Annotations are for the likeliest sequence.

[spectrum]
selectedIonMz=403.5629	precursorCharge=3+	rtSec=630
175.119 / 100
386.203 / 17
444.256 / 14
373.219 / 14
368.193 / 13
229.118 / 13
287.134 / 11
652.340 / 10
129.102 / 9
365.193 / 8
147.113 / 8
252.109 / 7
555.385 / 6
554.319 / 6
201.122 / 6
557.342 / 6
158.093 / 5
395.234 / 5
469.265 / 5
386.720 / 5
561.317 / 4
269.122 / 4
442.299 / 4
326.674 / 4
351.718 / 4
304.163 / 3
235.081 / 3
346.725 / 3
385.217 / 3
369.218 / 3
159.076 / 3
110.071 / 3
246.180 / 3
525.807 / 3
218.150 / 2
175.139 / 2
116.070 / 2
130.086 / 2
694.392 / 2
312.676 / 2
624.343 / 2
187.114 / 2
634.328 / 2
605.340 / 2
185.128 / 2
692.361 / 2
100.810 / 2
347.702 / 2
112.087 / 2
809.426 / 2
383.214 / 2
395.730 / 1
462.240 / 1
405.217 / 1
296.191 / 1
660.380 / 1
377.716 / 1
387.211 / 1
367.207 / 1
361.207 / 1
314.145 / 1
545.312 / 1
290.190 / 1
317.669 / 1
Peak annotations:
175.119,y1
373.219,y3
187.114,y3^2
444.256,y4
557.342,y5
694.392,y6
347.702,y6^2
809.426,y7
405.217,y7^2
469.265,y8^2
525.807,y9^2
554.319,y10^2
159.076,b2
652.340,b6
326.674,b6^2
383.214,b7^2
158.093,y1-17
545.312,y10-18^2
634.328,b6-18
317.669,b6-18^2
624.343,a6
185.128,int LA
110.071,H immonium
112.087,R-17 immonium
Assignment: TGLKDHLAPTR - 99%
Modified residues: none; Elemental formula: C52H89N17O16; Calculated mass: 1207.6673 Da; Explained intensity: 52%; Bond coverage: 9 of 10; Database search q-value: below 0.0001; Taxon: Akkermansia muciniphila; Order not shown by the fragments: P9-T10
Probable co-eluting peptide: NHLPVVK, charge 2, m/z 403.75; its peaks: y1 147.113, y2 246.180, b2 252.109, b3 365.193, y4 442.299, y5 555.385, b5 561.317, b6 660.380

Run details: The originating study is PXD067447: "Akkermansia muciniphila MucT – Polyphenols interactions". Sample source (organism): Akkermansia muciniphila ATCC BAA-835. Sample conditions: strain: MucT (ATCC BAA-835); material: cells; medium: basal medium; treatment: vehicle control; time: 21 h. Enzyme: trypsin. Spectra were recorded on Orbitrap Exploris 480 using HCD fragmentation.